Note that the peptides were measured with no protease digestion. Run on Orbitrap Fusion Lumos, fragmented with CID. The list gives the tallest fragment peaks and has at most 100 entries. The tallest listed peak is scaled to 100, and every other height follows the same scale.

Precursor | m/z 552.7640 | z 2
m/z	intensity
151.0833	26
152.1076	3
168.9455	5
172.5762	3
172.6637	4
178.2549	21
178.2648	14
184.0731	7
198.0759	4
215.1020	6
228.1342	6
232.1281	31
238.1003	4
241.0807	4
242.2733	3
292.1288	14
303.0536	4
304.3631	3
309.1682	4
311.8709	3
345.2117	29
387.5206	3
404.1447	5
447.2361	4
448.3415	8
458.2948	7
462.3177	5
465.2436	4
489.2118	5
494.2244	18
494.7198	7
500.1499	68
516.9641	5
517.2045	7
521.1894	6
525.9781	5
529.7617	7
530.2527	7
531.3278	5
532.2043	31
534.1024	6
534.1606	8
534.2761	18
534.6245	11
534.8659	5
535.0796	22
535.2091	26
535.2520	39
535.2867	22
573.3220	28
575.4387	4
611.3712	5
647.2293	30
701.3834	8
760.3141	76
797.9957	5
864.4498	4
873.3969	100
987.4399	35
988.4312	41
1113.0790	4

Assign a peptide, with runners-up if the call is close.
  [-17.0265]-QEYQDLLNV (0.99)

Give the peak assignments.
215.10 -> y2-NH3, 228.13 -> internal LN, 232.13 -> y2, 241.08 -> b2, 292.13 -> internal YQ, 345.21 -> y3, 404.14 -> b3, 458.29 -> y4, 532.20 -> b4, 573.32 -> y5, 647.23 -> b5, 701.38 -> y6, 760.31 -> b6, 864.45 -> y7, 873.40 -> b7, 987.44 -> b8

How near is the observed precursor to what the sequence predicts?
Expected m/z 552.7640; deviation -0.1 ppm.

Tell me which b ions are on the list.
b2, b3, b4, b5, b6, b7 and b8.

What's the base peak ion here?
m/z 873.3969 is labelled b7, which refers to the first 7 residues (QEYQDLL), charge 1+.

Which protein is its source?
Glial fibrillary acidic protein (GFAP, P14136), residues 347 to 355.